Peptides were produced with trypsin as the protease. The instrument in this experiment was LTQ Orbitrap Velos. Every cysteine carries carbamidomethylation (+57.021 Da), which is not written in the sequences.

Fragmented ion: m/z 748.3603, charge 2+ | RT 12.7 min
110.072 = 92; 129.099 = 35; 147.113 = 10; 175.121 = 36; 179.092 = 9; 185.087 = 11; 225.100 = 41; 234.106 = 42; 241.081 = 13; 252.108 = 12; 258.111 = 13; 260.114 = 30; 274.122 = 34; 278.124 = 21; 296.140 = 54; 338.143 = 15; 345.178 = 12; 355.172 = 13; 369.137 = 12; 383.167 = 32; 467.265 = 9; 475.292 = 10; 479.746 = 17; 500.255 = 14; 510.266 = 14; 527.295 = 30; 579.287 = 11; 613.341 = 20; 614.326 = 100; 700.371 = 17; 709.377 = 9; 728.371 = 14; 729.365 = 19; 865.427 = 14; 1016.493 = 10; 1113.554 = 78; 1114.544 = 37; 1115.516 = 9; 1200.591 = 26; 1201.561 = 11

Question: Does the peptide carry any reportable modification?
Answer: No, none to report.

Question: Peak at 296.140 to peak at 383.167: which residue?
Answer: Taking the difference yields 87.027, in agreement with serine (S), residue mass 87.032.

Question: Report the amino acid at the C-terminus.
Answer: Arginine (R)

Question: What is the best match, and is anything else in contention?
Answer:
  GTHSPSSLDSPPASR, probability 99%

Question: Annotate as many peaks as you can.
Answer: 614.326 y6+ | 110.072 imm(H) | 1113.554 y11+ | 296.140 b3+ | 225.100 int. HS | 175.121 y1+ | 383.167 b4+ | 527.295 y5+ | 1200.591 y12+ | 278.124 b3-H2O+ | 729.365 y7+ | 510.266 y5-NH3+ | 355.172 a4+ | 1016.493 y10+

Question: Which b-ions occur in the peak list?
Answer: b3 and b4.